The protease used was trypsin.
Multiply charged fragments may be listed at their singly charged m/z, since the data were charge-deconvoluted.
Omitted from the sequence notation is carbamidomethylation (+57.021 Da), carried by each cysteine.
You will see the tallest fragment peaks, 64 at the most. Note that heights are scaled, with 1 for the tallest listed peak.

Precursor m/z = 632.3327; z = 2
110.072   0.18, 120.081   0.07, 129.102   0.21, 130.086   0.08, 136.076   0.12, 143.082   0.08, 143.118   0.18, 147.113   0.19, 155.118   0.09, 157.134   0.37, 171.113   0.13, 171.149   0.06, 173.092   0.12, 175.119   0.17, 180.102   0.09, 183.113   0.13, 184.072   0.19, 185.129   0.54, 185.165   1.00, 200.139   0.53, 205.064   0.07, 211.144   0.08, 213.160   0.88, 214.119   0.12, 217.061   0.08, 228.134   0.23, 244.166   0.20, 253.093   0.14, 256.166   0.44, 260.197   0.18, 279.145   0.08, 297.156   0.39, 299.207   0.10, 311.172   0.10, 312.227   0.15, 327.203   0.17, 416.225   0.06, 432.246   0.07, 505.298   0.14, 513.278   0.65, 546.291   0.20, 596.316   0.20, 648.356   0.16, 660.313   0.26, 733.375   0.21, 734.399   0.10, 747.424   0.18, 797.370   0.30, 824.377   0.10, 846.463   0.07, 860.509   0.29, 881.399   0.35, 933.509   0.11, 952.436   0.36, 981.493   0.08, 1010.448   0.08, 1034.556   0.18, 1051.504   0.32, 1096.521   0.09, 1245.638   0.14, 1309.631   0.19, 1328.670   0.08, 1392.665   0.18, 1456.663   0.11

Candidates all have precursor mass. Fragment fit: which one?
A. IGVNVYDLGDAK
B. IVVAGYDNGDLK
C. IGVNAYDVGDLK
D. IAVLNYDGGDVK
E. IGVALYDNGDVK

IVVAGYDNGDLK, choice B. Matched b and y ions: 2 for A, 10 for B, 4 for C, 2 for D and 2 for E.

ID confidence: near certain, 99%
Peak identities: {"185.165": "a2", "213.160": "b2", "952.436": "y9", "881.399": "y8", "1051.504": "y10", "228.134": "internal VAG", "129.102": "y1-H2O", "546.291": "y5", "147.113": "y1", "260.197": "y2", "327.203": "internal VVAG", "312.227": "b3", "136.076": "imm. Y", "824.377": "y7", "130.086": "y1-NH3", "432.246": "y4"}